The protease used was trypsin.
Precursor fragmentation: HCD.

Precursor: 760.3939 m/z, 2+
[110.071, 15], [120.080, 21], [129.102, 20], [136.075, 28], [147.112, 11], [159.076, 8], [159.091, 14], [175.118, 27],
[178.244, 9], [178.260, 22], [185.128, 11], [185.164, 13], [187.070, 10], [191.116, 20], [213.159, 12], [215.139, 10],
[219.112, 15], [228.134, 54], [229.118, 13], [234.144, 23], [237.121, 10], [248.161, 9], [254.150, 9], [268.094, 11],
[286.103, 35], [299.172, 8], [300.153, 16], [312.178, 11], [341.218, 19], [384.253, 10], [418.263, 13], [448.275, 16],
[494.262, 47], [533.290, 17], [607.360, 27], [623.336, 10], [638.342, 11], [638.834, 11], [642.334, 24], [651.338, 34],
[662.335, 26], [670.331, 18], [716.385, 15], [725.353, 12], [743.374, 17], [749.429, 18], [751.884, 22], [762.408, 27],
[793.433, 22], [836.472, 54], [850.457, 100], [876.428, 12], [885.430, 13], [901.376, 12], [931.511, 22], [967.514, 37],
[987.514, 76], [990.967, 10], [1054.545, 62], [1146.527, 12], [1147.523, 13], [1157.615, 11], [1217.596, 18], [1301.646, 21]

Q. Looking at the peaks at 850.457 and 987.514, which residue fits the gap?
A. They sit 137.057 apart, and that matches histidine (H) (residue mass 137.059).

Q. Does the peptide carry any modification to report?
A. None to report.

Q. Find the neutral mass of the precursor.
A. Applying (m/z − 1.00728) × 2 yields 1518.773 Da.

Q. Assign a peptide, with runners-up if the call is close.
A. AFGSGLHGWAFTIR
Assignment confidence: 99%

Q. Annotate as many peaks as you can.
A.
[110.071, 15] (imm H), [120.080, 21] (imm F), [129.102, 20] (unknown), [136.075, 28] (unknown), [147.112, 11] (unknown), [159.076, 8] (unknown), [159.091, 14] (imm W), [175.118, 27] (y1),
[178.244, 9] (unknown), [178.260, 22] (unknown), [185.128, 11] (unknown), [185.164, 13] (unknown), [187.070, 10] (unknown), [191.116, 20] (a2), [213.159, 12] (unknown), [215.139, 10] (unknown),
[219.112, 15] (b2), [228.134, 54] (unknown), [229.118, 13] (unknown), [234.144, 23] (unknown), [237.121, 10] (unknown), [248.161, 9] (unknown), [254.150, 9] (unknown), [268.094, 11] (unknown),
[286.103, 35] (unknown), [299.172, 8] (unknown), [300.153, 16] (unknown), [312.178, 11] (unknown), [341.218, 19] (unknown), [384.253, 10] (unknown), [418.263, 13] (unknown), [448.275, 16] (unknown),
[494.262, 47] (y8++), [533.290, 17] (unknown), [607.360, 27] (y5), [623.336, 10] (unknown), [638.342, 11] (unknown), [638.834, 11] (unknown), [642.334, 24] (y12-H2O++), [651.338, 34] (y12++),
[662.335, 26] (unknown), [670.331, 18] (b7), [716.385, 15] (unknown), [725.353, 12] (unknown), [743.374, 17] (unknown), [749.429, 18] (unknown), [751.884, 22] (precursor-NH3++), [762.408, 27] (unknown),
[793.433, 22] (y6), [836.472, 54] (unknown), [850.457, 100] (y7), [876.428, 12] (unknown), [885.430, 13] (unknown), [901.376, 12] (unknown), [931.511, 22] (unknown), [967.514, 37] (unknown),
[987.514, 76] (y8), [990.967, 10] (unknown), [1054.545, 62] (unknown), [1146.527, 12] (unknown), [1147.523, 13] (unknown), [1157.615, 11] (y10), [1217.596, 18] (unknown), [1301.646, 21] (unknown)